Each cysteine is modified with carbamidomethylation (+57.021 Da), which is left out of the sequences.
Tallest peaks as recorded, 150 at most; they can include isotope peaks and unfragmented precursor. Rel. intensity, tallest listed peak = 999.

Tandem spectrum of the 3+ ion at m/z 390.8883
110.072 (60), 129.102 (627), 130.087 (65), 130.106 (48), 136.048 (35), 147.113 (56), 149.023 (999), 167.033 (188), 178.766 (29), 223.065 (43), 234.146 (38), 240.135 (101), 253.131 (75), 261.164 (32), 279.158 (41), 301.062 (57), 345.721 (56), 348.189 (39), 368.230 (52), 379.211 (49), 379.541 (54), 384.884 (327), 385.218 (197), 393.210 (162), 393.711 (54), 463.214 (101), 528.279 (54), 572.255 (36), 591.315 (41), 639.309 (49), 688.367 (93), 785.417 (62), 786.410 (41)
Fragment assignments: y(1) +K 147.113 | y(2) +S 234.146 | y(3) +N 348.189 | y(4) +D 463.214 | y(5) +K 591.315 | y(6) +P 688.367 | y(7) +P 785.417 | y(7)^2 393.210 | y(1)-H2O 129.102 | y(1)-NH3 130.087 | b(2)-H2O 240.135 | b(3)-H2O 368.230 | b(6)-H2O^2 345.721 | parent-H2O^3 384.884 | internal PPKDNS 639.309 | y(1)-H2O M+1 130.106 | parent-H2O^3 M+1 385.218 | y(7)^2 M+1 393.711
Ranking: {"EKKPPKDNSK": "99%"}
Mods: none | Theoretical neutral mass: 1169.6404 Da | Explained intensity: 55% | Bond coverage: 7 of 9 | Observed mass: 1169.643 Da

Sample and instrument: The protein sample was treated with trypsin for digestion. Fragmentation was carried out by HCD, with Q Exactive as the instrument.